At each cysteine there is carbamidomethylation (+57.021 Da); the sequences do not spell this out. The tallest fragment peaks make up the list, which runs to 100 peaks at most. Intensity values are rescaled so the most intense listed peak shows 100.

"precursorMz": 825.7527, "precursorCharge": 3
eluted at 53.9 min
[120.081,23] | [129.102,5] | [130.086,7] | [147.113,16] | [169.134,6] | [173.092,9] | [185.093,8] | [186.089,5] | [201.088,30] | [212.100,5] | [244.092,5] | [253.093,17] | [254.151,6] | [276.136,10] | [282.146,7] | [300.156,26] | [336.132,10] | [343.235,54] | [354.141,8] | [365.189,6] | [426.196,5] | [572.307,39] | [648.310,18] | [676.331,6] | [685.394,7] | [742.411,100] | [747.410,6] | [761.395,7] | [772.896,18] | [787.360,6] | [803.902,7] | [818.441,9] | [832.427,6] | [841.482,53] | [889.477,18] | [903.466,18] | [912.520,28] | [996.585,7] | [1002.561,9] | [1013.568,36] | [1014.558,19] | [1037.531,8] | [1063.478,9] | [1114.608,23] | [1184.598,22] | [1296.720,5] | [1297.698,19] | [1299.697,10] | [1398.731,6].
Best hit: EAVFQTSNEGLGQTTAVGIGGDPVK
Estimated probability: 99%
Alternatives: nothing close
Modified residues: none
Formula: C106H171N29O39
Intensity explained: 64%
Backbone bonds with an ion: 14 of 24
Taxon: Brucella abortus
Neutral mass: 2474.236 Da
Cleavage: one end was not made by the enzyme
Annotation: 742.411 [y8] | 343.235 [y3] | 841.482 [y9] | 572.307 [y6] | 1013.568 [y11] | 201.088 [b2] | 912.520 [y10] | 300.156 [b3] | 1114.608 [y12] | 120.081 [Imm-F] | 147.113 [y1] | 276.136 [int FQ] | 1299.697 [y14] | 1063.478 [b10] | 173.092 [a2] | 130.086 [y1-NH3] | 282.146 [b3-H2O] | 685.394 [y7] | 676.331 [b6] | 186.089 [int GQ] | 244.092 [int NE] | 129.102 [y1-H2O]

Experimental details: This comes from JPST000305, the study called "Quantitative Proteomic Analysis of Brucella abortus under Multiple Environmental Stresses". Species sampled: Brucella abortus. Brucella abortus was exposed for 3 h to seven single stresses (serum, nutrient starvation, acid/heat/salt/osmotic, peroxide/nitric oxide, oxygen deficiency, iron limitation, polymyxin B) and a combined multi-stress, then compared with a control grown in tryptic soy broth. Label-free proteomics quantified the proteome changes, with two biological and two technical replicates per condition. Proteins were proteolysed with trypsin. Instrument used: Q Exactive.